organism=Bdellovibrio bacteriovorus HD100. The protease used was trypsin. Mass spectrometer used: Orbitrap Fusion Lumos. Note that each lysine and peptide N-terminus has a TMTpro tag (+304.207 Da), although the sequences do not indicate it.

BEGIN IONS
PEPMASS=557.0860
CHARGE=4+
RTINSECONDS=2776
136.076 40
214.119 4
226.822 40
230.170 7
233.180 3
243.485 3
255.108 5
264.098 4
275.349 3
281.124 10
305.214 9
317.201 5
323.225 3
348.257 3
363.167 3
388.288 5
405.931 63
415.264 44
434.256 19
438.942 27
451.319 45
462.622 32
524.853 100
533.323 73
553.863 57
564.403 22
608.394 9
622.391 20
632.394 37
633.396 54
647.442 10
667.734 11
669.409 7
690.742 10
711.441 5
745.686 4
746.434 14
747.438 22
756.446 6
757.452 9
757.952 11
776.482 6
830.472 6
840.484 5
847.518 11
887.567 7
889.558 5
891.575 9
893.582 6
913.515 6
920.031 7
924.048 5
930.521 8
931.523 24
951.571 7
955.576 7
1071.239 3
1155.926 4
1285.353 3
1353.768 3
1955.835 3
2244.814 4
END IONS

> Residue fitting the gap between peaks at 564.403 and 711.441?
Peak-to-peak difference 147.038; matches methionine (M) with oxidation, residue mass 147.035.

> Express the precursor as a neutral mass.
2224.315 Da, from (m/z − 1.00728) × 4.

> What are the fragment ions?
| m/z | ion |
|---|---|
| 451.319 | y1 |
| 564.403 | y2 |
| 711.441 | y3 |
| 840.484 | y4 |
| 553.863 | b5(2+) |
| 622.391 | b6(2+) |
| 415.264 | b6(3+) |
| 438.942 | b7(3+) |
| 462.622 | b8(3+) |
| 757.952 | b9(2+) |
| 647.442 | y3-CH4SO |
| 776.482 | y4-CH4SO |
| 847.518 | y5-CH4SO |
| 305.214 | cleaved tag |

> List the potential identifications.
#1 IKAQGHAAEM[+15.9949]LK - confident, 99%

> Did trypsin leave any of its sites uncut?
The chain stayed uncut after K2, which makes 1.

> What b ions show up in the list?
b5, b6, b7, b8 and b9.

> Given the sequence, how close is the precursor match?
That is an error of -1.5 ppm, since the calculated m/z is 557.0869.

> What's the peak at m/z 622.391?
mz=622.391; ion=b6(2+); description=the first 6 residues (IKAQGH), charge 2+